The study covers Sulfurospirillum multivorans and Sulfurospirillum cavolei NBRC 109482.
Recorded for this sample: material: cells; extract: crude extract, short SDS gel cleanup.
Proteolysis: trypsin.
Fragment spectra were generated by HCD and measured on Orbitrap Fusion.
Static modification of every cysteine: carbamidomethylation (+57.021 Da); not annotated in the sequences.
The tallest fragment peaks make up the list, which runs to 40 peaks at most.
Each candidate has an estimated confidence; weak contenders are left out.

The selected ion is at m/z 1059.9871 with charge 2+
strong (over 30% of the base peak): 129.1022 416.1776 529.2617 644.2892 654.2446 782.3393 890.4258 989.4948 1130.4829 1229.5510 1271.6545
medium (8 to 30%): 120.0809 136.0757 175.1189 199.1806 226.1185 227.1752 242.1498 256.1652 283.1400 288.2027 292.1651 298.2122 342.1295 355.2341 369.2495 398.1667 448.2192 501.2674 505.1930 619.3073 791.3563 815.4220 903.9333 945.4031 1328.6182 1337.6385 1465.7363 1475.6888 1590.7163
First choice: GDKDIDFVVANYKPEDYM
ID confidence: very high
Modifications: none | Chemical formula: C95H139N21O32S | Backbone bonds with an ion: 10 of 17 | Protein: Tryptophan synthase beta chain (trpB2, A0AA86APW8) | Protein's organism: Sulfurospirillum multivorans | Order not shown by the fragments: G1-D4, A10-N11, P14-D16, Y17-M18
Assigned peaks:
654.2446,y5
782.3393,y6
945.4031,y7
1130.4829,y9
1229.5510,y10
1328.6182,y11
1475.6888,y12
1590.7163,y13
416.1776,b4
529.2617,b5
644.2892,b6
791.3563,b7
890.4258,b8
989.4948,b9
1337.6385,b12
1465.7363,b13
903.9333,b16^2
283.1400,b3-H2O
398.1667,b4-H2O
501.2674,a5
292.1651,int YK
342.1295,int PED
448.2192,int VANY
505.1930,int PEDY
120.0809,Imm-F
136.0757,Imm-Y